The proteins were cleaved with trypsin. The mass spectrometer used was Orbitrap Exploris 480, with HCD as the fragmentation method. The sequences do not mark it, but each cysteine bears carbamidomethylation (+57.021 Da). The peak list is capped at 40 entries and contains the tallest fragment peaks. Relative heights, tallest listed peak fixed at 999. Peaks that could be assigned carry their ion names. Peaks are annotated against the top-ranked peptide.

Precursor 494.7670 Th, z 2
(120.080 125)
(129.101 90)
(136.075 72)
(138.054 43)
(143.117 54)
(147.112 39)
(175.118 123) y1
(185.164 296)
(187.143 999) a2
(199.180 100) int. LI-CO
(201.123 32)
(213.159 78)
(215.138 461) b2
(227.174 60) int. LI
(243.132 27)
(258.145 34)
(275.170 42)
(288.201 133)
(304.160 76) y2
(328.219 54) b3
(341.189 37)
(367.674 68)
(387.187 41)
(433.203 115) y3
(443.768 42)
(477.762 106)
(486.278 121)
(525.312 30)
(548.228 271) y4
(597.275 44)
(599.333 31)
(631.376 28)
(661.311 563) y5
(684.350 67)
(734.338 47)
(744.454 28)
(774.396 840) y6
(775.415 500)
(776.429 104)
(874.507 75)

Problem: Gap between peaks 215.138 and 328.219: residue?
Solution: A gap of 113.081 fits leucine or isoleucine (L/I), residue mass 113.084.

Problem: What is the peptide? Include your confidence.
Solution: TLIIDEER (99%)

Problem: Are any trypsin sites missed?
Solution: No.

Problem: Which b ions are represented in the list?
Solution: b2 and b3.